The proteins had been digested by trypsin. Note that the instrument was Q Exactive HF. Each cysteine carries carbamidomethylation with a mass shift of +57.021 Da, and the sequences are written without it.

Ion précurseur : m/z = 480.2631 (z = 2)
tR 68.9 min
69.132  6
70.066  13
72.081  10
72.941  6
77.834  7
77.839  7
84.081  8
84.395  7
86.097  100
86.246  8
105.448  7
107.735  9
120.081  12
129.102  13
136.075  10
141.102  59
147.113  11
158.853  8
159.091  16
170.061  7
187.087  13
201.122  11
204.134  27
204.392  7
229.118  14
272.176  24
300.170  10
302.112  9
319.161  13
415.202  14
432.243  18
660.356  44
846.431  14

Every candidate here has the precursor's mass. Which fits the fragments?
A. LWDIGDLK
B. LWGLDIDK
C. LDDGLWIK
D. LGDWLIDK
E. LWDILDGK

The answer is E. In terms of matched b and y ions, the counts are 6 for A, 4 for B, 3 for C, 2 for D and 8 for E.

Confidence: 99%
Matched peaks: 84.081: imm(K-NH3) | 86.097: imm(L/I) | 129.102: y_1-H2O | 147.113: y_1 | 159.091: imm(W) | 201.122: DI-CO internal | 204.134: y_2 | 229.118: DI internal | 272.176: a_2 | 300.170: b_2 | 302.112: WD internal | 319.161: y_3 | 415.202: b_3 | 432.243: y_4 | 660.356: y_6 | 846.431: y_7